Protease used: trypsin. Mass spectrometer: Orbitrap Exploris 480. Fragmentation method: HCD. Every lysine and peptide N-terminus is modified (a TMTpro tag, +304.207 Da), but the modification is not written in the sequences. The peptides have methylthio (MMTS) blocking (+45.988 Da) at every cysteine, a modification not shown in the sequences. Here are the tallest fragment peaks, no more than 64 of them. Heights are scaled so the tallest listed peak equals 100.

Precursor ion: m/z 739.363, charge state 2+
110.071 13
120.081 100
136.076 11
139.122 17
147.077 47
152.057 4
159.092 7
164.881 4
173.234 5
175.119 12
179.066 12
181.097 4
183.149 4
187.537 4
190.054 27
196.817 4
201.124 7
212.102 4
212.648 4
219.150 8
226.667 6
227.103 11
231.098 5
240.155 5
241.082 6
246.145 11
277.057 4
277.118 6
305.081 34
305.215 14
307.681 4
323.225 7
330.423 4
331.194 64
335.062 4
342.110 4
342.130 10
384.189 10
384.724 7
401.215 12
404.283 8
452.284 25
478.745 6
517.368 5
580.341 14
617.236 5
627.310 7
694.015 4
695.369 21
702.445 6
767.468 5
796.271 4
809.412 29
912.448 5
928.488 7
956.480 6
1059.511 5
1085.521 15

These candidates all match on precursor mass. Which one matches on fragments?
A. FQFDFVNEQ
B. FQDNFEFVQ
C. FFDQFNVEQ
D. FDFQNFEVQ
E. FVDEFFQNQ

Candidate B. Compare the matched b and y ions: 3 for A, 8 for B, 2 for C, 4 for D and 2 for E.

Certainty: high
Identified fragments: 147.08 -> y1; 246.15 -> y2; 452.28 -> b1; 580.34 -> b2; 695.37 -> b3; 809.41 -> b4; 956.48 -> b5; 1085.52 -> b6; 928.49 -> a5; 120.08 -> imm(F); 305.22 -> cleaved tag